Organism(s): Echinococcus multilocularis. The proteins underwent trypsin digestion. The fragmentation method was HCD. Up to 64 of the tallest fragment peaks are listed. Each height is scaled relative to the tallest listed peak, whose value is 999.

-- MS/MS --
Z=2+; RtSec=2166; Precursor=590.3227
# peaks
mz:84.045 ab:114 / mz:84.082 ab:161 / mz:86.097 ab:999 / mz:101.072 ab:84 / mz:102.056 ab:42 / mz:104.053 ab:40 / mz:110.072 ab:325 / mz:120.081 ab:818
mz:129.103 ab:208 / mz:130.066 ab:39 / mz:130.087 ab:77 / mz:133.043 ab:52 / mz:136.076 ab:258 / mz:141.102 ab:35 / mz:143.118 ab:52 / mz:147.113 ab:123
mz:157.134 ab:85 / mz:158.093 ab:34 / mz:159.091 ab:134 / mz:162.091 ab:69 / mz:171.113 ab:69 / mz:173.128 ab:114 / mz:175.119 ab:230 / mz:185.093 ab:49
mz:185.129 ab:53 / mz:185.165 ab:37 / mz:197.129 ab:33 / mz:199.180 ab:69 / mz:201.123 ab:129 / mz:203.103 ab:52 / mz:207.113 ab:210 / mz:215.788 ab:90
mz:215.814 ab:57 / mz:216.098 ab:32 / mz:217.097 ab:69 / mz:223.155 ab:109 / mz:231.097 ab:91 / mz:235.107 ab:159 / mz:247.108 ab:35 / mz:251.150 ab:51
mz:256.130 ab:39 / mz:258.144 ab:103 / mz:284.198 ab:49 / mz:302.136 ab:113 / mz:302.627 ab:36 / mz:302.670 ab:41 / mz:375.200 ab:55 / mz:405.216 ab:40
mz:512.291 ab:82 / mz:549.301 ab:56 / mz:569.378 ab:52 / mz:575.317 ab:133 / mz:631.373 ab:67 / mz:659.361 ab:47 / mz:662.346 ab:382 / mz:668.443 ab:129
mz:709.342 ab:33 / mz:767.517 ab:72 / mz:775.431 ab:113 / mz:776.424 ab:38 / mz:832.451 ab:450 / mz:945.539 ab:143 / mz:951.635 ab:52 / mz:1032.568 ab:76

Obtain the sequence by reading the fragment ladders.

Precursor neutral mass is 1178.631 Da (m/z 590.3227, charge state 2+).

y series from the C-terminal end, starting value H2O + H+ (19.018):
y1 175.119: +156.101 = R
y3 375.200: +200.081 = a gap (could be A + E, in either order)
y5 575.317: +200.117 = a gap (could be L/I + S, or T + V, in either order)
y6 662.346: +87.029 = S
y7 775.431: +113.085 = L/I
y8 832.451: +57.020 = G
y9 945.539: +113.088 = L/I
y10 1032.568: +87.029 = S
Delta (MH+ - last y): 147.07 = F

b series, N-terminal end first, starting from the mass of a proton (1.007):
b2 235.107: +234.100 = a gap (could be A + Y, or F + S, or H + P, in either order)
b4 405.216: +170.109 = a gap (could be A + V, or G + L/I, in either order)

Partial sequence: FSLGLS[200.117 Da][200.081 Da]R. L is written for L/I.

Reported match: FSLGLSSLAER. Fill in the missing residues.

200.117 = SL (calculated 200.116)
200.081 = AE (calculated 200.080)
Total: 1178.630 Da calculated, 1178.631 Da from the precursor.

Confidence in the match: very high
Ion assignments: y(1) at 175.119, y(3) at 375.200, y(5) at 575.317, y(6) at 662.346, y(7) at 775.431, y(8) at 832.451, y(9) at 945.539, y(10) at 1032.568, b(2) at 235.107, b(4) at 405.216, y(1)-NH3 at 158.093, b(2)-H2O at 217.097, a(2) at 207.113, internal LG-CO at 143.118, internal LA-CO at 157.134, internal LG at 171.113, internal SL-CO at 173.128, internal LA at 185.129, internal SL at 201.123, internal SLG at 258.144, internal LGL at 284.198, Imm-E-H2O at 84.045, Imm-L/I at 86.097, Imm-E at 102.056, Imm-F at 120.081